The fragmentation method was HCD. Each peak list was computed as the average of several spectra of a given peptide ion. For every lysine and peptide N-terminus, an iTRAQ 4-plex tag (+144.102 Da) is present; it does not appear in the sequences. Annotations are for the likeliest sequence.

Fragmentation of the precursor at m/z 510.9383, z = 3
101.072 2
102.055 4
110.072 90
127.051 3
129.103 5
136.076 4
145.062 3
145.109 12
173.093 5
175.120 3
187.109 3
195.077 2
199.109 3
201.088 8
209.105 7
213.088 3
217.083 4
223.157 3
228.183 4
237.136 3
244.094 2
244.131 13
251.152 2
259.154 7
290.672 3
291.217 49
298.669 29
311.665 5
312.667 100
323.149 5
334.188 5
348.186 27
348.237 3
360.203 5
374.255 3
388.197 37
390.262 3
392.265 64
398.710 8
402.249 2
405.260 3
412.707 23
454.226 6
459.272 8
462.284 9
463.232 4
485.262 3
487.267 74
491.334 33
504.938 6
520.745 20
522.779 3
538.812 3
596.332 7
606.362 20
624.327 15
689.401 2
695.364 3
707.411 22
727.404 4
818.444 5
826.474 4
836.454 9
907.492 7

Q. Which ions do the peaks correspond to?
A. 102.055 = imm(E) | 110.072 = imm(H) | 145.109 = tag ion | 173.093 = int AE-CO | 201.088 = int AE | 209.105 = int HA | 217.083 = int TD | 237.136 = int VH | 259.154 = b1 | 291.217 = y1 | 312.667 = b4++ | 348.186 = b5++ | 360.203 = a2 | 374.255 = y2-H2O | 388.197 = b2 | 392.265 = y2 | 412.707 = b6++ | 454.226 = b7-H2O++ | 459.272 = a3 | 463.232 = b7++ | 487.267 = b3 | 491.334 = y3 | 504.938 = parent-H2O+++ | 520.745 = b8++ | 522.779 = y8++ | 596.332 = a4 | 606.362 = y4 | 624.327 = b4 | 689.401 = y5-H2O | 695.364 = b5 | 707.411 = y5 | 818.444 = y6-H2O | 836.454 = y6 | 907.492 = y7

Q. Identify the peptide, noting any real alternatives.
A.
* NEVHAETDVTK, 0.99

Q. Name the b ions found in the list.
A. b1, b2, b3, b4, b5, b6, b7 and b8.

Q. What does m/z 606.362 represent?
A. Ion y4 is the peak at m/z 606.362: the last 4 residues (DVTK), charge 1+.

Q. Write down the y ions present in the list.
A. y1, y2, y3, y4, y5, y6, y7 and y8.